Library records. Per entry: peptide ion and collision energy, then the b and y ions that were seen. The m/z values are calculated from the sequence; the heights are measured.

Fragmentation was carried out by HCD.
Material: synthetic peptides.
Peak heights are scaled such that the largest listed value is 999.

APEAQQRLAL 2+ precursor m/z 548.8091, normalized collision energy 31
132.102 60 y1
169.097 250 b2
203.139 60 y2
298.140 260 b3
369.177 70 b4
391.201 120 b7++
447.743 320 b8++
472.324 110 y4
483.262 110 b9++
497.235 30 b5
513.291 999 y9++
600.383 230 y5
728.441 340 y6
781.395 50 b7
799.478 739 y7
894.479 50 b8
928.521 669 y8
965.516 30 b9
1025.574 70 y9

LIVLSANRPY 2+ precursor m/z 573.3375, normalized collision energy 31
227.175 999 b2
279.134 90 y2
326.244 400 b3
410.719 20 y7++
435.235 30 y3
439.328 30 b4
460.253 10 y8++
549.278 110 y4
620.315 220 y5
707.347 919 y6
820.431 669 y7
867.541 30 b8
919.500 749 y8
1032.584 30 y9

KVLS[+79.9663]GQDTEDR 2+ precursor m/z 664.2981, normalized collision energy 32
175.119 999 y1
228.171 463 b2
290.146 560 y2
341.255 341 b3
419.188 122 y3
520.236 902 y4
635.263 512 y5
763.322 171 y6
808.360 146 b7
820.343 999 y7
987.341 268 y8

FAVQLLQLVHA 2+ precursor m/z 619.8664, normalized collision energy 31
219.113 999 b2
227.114 569 y2
284.166 30 y5++
318.181 260 b3
326.182 190 y3
340.708 50 y6++
439.266 260 y4
446.240 120 b4
461.279 90 y8++
559.324 90 b5
672.408 50 b6
680.409 569 y6
793.493 619 y7
921.552 470 y8
1020.620 200 y9
1091.657 40 y10

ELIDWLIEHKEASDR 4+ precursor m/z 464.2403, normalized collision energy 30
175.119 140 y1
243.134 50 b2
353.180 80 y6++
362.184 20 y9+++
377.178 50 y3
421.709 390 y7++
448.215 120 y4
461.905 70 y11+++
471.245 20 b4
486.231 230 y8++
500.248 90 y12+++
537.942 60 y13+++
542.773 779 y9++
577.258 220 y5
599.315 999 y10++
692.354 300 y11++
705.353 160 y6
749.868 280 y12++
842.411 100 y7
971.454 100 y8
1084.538 20 y9

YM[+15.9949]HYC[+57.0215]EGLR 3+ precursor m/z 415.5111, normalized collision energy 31
175.119 410 y1
224.586 20 b3++
288.203 160 y2
311.106 70 b2
345.224 999 y3
448.165 300 b3
467.714 400 y7++
474.267 659 y4
541.231 270 y8++
611.228 60 b4
634.298 709 y5
771.259 20 b5
797.361 979 y6
934.420 90 y7

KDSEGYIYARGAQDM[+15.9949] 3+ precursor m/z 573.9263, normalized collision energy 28
166.053 619 y1
244.129 60 b2
281.080 390 y2
409.139 30 y3
460.204 40 b4
464.203 100 y8++
517.225 110 b5
592.291 150 b10++
620.801 60 b11++
656.320 270 b12++
680.289 599 b6
693.298 70 y6
720.349 599 b13++
764.336 220 y7
777.863 999 b14++
793.373 350 b7
927.399 270 y8
956.436 50 b8
1040.483 40 y9

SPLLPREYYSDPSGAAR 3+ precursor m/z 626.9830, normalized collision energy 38
175.119 160 y1
185.092 210 b2
279.653 90 y6++
298.176 170 b3
374.215 80 y4
411.260 30 b4
461.247 180 y5
558.299 999 y6
560.295 30 b9++
673.326 30 y7
734.844 160 y13++
760.358 40 y8
791.386 90 y14++
847.928 80 y15++
923.422 30 y9
956.520 30 b8
1215.528 20 y11
1321.642 40 b11

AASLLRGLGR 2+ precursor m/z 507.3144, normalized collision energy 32
143.081 559 b2
175.119 999 y1
230.114 537 b3
232.140 215 y2
336.219 75 y6++
343.198 161 b4
392.761 140 y7++
402.246 827 y4
436.277 301 y8++
456.282 75 b5
471.796 140 y9++
612.383 301 b6
669.404 118 b7
671.431 75 y6
782.488 301 b8
839.510 634 b9